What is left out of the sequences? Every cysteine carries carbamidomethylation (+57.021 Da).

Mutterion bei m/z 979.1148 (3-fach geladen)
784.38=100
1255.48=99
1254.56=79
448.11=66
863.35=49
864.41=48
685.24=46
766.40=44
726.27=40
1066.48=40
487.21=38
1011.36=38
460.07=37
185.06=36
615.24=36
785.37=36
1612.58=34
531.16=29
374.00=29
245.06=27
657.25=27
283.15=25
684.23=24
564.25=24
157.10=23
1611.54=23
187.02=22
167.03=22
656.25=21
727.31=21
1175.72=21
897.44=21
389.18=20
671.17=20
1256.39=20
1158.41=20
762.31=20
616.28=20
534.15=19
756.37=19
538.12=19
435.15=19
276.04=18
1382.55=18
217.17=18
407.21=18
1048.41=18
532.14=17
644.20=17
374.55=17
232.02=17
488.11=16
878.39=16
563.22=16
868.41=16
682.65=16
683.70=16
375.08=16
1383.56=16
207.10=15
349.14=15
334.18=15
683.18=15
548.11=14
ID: EGFPSFQAIAYLNDQPFFHYDSEGR
Probability: 0.99
Modifications: none
Elemental formula: C136H183N33O41
Calculated monoisotopic mass: 2934.3249 Da
Precursor mass error: -0.8 ppm
Backbone bonds with an ion: 11 of 24
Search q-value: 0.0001
Precursor neutral mass: 2934.323 Da
Order taken from the database: E1-G2, P4-A10, Y11-L12, N13-D14, P16-F18, S22-E23, G24-R25
Labelled peaks:
784.38=100 ?
1255.48=99 ?
1254.56=79 y(10)
448.11=66 y(4)
863.35=49 y(7)
864.41=48 ?
685.24=46 ?
766.40=44 ?
726.27=40 y(6)
1066.48=40 ?
487.21=38 ?
1011.36=38 ?
460.07=37 ?
185.06=36 ?
615.24=36 ?
785.37=36 ?
1612.58=34 ?
531.16=29 ?
374.00=29 ?
245.06=27 ?
657.25=27 ?
283.15=25 ?
684.23=24 ?
564.25=24 ?
157.10=23 y(1)-H2O
1611.54=23 y(13)
187.02=22 b(2)
167.03=22 ?
656.25=21 ?
727.31=21 y(6) M+1
1175.72=21 ?
897.44=21 ?
389.18=20 ?
671.17=20 ?
1256.39=20 ?
1158.41=20 ?
762.31=20 ?
616.28=20 ?
534.15=19 ?
756.37=19 ?
538.12=19 y(13)^3+
435.15=19 ?
276.04=18 ?
1382.55=18 y(11)
217.17=18 ?
407.21=18 ?
1048.41=18 b(10)
532.14=17 ?
644.20=17 ?
374.55=17 ?
232.02=17 y(2)
488.11=16 ?
878.39=16 ?
563.22=16 y(5)
868.41=16 y(22)^3+
682.65=16 ?
683.70=16 ?
375.08=16 ?
1383.56=16 y(11) M+1
207.10=15 ?
349.14=15 ?
334.18=15 b(3)
683.18=15 ?
548.11=14 ?

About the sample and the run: Digestion enzyme: trypsin. For these spectra the fragmentation method was HCD. Fragments were measured at unit resolution, so match them within 0.5 m/z.